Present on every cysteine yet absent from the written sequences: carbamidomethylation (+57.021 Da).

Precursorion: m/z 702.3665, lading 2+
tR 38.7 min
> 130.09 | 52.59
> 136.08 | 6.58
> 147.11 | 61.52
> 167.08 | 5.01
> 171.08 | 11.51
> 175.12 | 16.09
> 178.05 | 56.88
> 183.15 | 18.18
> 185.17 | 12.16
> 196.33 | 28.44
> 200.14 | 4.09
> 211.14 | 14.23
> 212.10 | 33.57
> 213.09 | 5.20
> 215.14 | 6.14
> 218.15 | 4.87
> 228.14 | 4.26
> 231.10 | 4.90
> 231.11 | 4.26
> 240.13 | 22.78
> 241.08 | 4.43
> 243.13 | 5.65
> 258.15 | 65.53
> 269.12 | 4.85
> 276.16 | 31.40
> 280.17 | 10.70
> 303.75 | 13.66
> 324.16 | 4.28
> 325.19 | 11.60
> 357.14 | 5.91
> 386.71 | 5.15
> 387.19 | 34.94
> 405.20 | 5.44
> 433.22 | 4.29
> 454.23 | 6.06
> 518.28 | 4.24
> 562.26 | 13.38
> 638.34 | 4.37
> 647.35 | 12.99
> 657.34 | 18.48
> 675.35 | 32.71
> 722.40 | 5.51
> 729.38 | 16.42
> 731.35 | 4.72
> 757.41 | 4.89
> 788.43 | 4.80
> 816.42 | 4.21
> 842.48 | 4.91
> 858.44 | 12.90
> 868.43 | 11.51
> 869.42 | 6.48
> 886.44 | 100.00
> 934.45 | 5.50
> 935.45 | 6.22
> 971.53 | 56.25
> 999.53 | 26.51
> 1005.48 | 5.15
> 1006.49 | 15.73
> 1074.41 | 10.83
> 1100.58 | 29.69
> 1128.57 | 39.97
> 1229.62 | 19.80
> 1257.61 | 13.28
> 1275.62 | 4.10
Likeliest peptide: EFRELPNIEEK (prob. 0.99)
Mods: none
Molecular formula: C62H98N16O21
Calculated mass: 1402.7092 Da
Precursor error: +6.6 ppm
Matched intensity: 72%
Bond coverage: 8 of 10
From protein: Collagen alpha-3(VI) chain (COL6A3, A0A5F5PTP6)
Residues: 1704-1714
Species: Equus caballus
Precursor neutral mass: 1402.718 Da
Peak identities: 130.09 y_1-NH3 | 147.11 y_1 | 183.15 internal LP-CO | 200.14 internal NI-CO | 211.14 internal LP | 212.10 internal PN | 215.14 internal EL-CO | 228.14 internal NI | 243.13 internal EL | 258.15 y_2-H2O | 276.16 y_2 | 325.19 internal LPN | 386.71 b_6^2 | 387.19 y_3-H2O | 405.20 y_3 | 433.22 b_3 | 454.23 internal ELPN | 518.28 y_4 | 562.26 b_4 | 647.35 a_5 | 657.34 b_5-H2O | 675.35 b_5 | 729.38 y_6 | 858.44 a_7 | 868.43 b_7-H2O | 869.42 b_7-NH3 | 886.44 b_7 | 971.53 a_8 | 999.53 b_8 | 1100.58 a_9 | 1128.57 b_9 | 1229.62 a_10 | 1257.61 b_10

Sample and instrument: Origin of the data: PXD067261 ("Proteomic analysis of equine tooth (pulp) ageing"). The sample material stems from Equus caballus. Sample conditions: material: dental pulp of cheek tooth; extract: guanidine hydrochloride extract. Digestion of the proteins employed trypsin. Instrument: Q Exactive HF.